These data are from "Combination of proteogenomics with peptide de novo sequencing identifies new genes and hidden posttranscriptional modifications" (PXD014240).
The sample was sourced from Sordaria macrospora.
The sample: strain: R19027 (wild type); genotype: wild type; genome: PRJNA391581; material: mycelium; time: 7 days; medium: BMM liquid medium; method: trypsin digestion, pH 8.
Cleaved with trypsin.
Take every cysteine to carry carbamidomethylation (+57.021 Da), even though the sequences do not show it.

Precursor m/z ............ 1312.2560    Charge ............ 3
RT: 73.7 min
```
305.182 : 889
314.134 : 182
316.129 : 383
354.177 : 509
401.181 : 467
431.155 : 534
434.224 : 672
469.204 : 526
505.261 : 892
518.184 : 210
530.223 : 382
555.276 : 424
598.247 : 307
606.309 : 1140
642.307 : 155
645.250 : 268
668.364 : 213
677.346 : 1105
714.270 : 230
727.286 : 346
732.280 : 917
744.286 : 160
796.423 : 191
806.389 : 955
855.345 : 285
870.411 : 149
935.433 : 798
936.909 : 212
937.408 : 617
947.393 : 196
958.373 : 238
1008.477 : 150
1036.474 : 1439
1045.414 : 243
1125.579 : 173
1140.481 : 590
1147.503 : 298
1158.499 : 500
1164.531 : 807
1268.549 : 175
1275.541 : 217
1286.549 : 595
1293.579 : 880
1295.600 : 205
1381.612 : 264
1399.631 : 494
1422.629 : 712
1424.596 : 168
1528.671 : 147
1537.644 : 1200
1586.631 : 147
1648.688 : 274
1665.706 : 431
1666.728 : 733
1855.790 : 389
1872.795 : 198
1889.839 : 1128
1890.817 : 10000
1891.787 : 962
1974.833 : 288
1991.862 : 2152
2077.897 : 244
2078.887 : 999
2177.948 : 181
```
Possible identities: {"DVWEDSPESLQLQTEVSTPQQDEEQTEEATAESAK": "99%"}
Elemental formula: C163H252N42O71
Monoisotopic mass: 3933.7400 Da
Mass error: +1.6 ppm
Share of listed intensity explained: 86%
From protein: Altered inheritance of mitochondria protein 21 (SMACR_03393, A0A8S8ZTY2)
Protein positions: 604-638
Species: Sordaria macrospora
Precursor neutral mass: 3933.746 Da
Order not shown by the fragments: D1-W3, P7-E8, Q13-E15, P19-Q20, S33-K35
Interpreted peaks:
* 305.182 = y3
* 434.224 = y4
* 505.261 = y5
* 606.309 = y6
* 677.346 = y7
* 806.389 = y8
* 935.433 = y9
* 1036.474 = y10
* 1164.531 = y11
* 1293.579 = y12
* 1422.629 = y13
* 1537.644 = y14
* 1665.706 = y15
* 1890.817 = y17
* 1991.862 = y18
* 2078.887 = y19
* 2177.948 = y20
* 1268.549 = y23^2+
* 401.181 = b3
* 530.223 = b4
* 645.250 = b5
* 732.280 = b6
* 958.373 = b8
* 1045.414 = b9
* 1158.499 = b10
* 1286.549 = b11
* 1399.631 = b12
* 1147.503 = y11-NH3
* 1648.688 = y15-NH3
* 1872.795 = y17-H2O
* 936.909 = y17-H2O^2+
* 937.408 = y17-NH3^2+
* 1974.833 = y18-NH3
* 714.270 = b6-H2O
* 1140.481 = b10-H2O
* 1381.612 = b12-H2O
* 314.134 = int. SPE
* 316.129 = int. WE
* 354.177 = int. PQQ
* 431.155 = int. WED
* 469.204 = int. PQQD
* 518.184 = int. WEDS
* 555.276 = int. PESLQ
* 598.247 = int. PQQDE
* 668.364 = int. PESLQL
* 727.286 = int. PQQDEE